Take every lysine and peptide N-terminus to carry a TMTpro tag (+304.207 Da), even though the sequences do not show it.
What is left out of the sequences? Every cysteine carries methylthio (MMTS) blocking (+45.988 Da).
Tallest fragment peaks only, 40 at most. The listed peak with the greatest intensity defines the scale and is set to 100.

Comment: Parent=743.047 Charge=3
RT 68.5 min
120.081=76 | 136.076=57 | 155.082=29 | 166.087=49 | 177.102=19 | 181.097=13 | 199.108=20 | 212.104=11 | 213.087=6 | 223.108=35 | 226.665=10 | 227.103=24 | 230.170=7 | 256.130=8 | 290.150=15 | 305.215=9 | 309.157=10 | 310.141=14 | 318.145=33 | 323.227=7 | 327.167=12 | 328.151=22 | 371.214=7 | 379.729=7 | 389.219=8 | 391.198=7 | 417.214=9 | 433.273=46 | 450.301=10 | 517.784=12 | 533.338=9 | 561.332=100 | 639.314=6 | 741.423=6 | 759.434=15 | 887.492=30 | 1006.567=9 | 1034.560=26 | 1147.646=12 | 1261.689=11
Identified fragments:
166.087 → y1
223.108 → y2
639.314 → y6
433.273 → b1
561.332 → b2
759.434 → b4
887.492 → b5
1034.560 → b6
1147.646 → b7
1261.689 → b8
741.423 → b4-H2O
533.338 → a2
1006.567 → a6
155.082 → PG internal
181.097 → PT-H2O internal
199.108 → PT internal
212.104 → NP internal
227.103 → PE internal
256.130 → TPG internal
309.157 → QPT-H2O internal
310.141 → PET-H2O internal
318.145 → PGY internal
327.167 → QPT internal
328.151 → PET internal
389.219 → QFI internal
417.214 → PGYV internal
120.081 → immonium F
136.076 → immonium Y
305.215 → whole tag
Rank 1: QQPTQFINPETPGYVGF
Conf.: 99%
Formula: C97[13C]7H152N22[15N]2O30
Calculated mass: 2226.1282 Da
Backbone bonds with an ion: 10 of 16
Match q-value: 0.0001
Protein: Septin-2 (SEPTIN2, Q15019)
Observed mass: 2226.119 Da
Peptide ends: one end was not made by the enzyme

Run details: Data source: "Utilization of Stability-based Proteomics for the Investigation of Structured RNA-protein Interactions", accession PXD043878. The analysed material came from Homo sapiens. Sample details: strain: LNCaP; material: nuclear lysate. Cleaved with trypsin. The peptide ions were fragmented by HCD; the mass spectrometer was Orbitrap Exploris 480.